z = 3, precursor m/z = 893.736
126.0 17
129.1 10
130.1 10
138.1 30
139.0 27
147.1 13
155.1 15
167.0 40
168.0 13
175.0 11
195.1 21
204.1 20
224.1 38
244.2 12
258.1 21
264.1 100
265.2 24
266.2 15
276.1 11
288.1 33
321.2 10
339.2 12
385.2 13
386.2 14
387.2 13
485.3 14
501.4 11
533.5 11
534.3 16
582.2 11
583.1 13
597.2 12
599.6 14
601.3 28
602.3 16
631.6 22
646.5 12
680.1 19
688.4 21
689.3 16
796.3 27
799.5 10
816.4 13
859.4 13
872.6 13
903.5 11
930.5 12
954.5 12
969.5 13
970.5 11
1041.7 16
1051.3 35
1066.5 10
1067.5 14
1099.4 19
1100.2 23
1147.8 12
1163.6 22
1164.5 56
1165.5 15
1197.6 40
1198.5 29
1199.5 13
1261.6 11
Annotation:
  129.1 y1-H2O
  147.1 y1
  258.1 y2-H2O
  276.1 y2
  288.1 b3-H3PO4
  385.2 b4-H3PO4
  386.2 b3
  601.3 y5
  688.4 y6
  799.5 y7-NH3
  816.4 y7
  1099.4 y21 2+
  1147.8 y22 2+
  1197.6 y10
  1198.5 y10 isotope
Possible identities:
1) M[Oxidation]AS[Phospho]PPPSGPPSAAHTPFHQSPVEEK: 0.60
2) M[Oxidation]ASPPPSGPPSAAHT[Phospho]PFHQSPVEEK: 0.25
Protein match: Microtubule-associated protein 1A (Map1a, Q9QYR6)
Position in protein: 989-1013
Organism: Mus musculus

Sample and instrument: The sample was sourced from Mus musculus. Mass spectrometer used: Orbitrap Fusion Lumos. MS2 resolution: low (0.5 m/z tolerance).